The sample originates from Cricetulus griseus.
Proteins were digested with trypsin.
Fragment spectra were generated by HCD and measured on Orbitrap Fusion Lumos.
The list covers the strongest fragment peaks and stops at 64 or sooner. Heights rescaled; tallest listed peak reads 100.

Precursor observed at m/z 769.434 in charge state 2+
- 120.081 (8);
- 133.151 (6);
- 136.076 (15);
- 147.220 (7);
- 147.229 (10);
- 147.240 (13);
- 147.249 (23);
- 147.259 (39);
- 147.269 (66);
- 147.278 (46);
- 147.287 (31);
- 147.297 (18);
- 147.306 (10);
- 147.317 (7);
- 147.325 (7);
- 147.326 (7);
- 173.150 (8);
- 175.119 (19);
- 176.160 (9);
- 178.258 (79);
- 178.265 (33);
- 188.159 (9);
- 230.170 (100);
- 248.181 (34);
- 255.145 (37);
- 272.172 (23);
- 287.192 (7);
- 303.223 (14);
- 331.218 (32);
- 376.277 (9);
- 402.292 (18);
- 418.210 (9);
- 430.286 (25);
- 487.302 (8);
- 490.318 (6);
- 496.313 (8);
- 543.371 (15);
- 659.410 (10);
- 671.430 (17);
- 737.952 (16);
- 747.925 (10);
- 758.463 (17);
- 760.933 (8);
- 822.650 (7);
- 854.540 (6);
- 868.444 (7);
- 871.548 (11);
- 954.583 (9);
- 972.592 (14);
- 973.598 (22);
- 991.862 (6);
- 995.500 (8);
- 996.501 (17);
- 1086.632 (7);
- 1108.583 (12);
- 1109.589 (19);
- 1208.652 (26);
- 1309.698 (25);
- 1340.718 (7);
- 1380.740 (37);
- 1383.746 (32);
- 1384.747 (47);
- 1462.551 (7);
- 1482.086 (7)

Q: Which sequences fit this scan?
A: [TMT6plex]-TVIQSLTMYPR (99%)

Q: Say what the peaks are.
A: 136.08 [imm(Y)], 175.12 [y1], 230.17 [cleaved tag], 255.15 [y2-NH3], 272.17 [y2], 303.22 [a1], 331.22 [b1], 402.29 [a2], 418.21 [y3-NH3], 430.29 [b2], 543.37 [b3], 671.43 [b4], 758.46 [b5], 871.55 [b6], 954.58 [b7-H2O], 972.59 [b7], 995.50 [y8], 1108.58 [y9]

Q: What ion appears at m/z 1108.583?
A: What appears at m/z 1108.583 is y9, namely the last 9 residues (IQSLTMYPR), charge 1+.

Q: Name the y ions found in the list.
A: y1, y2, y8 and y9.

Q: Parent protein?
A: Symplekin (Sympk, A0A9J7JRV5), residues 1013 to 1023; it is shared, with other genes numbering 2.